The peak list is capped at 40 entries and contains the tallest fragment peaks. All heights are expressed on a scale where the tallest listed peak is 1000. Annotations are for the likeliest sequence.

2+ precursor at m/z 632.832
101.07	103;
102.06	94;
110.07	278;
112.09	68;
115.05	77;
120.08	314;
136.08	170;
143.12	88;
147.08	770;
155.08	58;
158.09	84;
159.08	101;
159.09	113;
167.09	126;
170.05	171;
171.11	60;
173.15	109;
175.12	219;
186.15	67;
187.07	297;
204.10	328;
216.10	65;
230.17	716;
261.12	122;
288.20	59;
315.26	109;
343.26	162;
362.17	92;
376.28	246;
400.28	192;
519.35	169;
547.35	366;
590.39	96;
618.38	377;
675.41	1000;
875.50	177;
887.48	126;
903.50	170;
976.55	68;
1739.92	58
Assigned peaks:
- imm(Q), 101.07
- internal GG, 115.05
- imm(F), 120.08
- y(1), 147.08
- internal GP, 155.08
- internal TG, 159.08
- y(2)-17, 187.07
- y(2), 204.10
- internal TGG, 216.10
- cleaved tag, 230.17
- y(3), 261.12
- a(1), 315.26
- b(1), 343.26
- y(4), 362.17
- b(2), 400.28
- a(3), 519.35
- b(3), 547.35
- a(4), 590.39
- b(4), 618.38
- b(5), 675.41
- a(7), 875.50
- b(7), 903.50
Rank 1: [TMT6plex]-LGFAGPMTGGQ
Estimated confidence: 99%
Modified residues: a TMT 6/10/11-plex tag on the N-terminus | Monoisotopic mass: 1263.6484 Da | Intensity explained: 73% | Cleavages seen: 9 of 10 | Organism: Cupriavidus necator | Precursor neutral mass: 1263.649 Da | Cleavage: one end was not made by the enzyme

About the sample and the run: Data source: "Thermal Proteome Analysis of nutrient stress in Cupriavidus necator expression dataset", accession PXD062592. Organism: Cupriavidus necator H16. The sample: strain: H16; material: cells. The digest was prepared with trypsin. The mass spectrometer used for acquisition was Q Exactive. Fragment m/z values are singly charged equivalents where a charge could be assigned, and as recorded otherwise.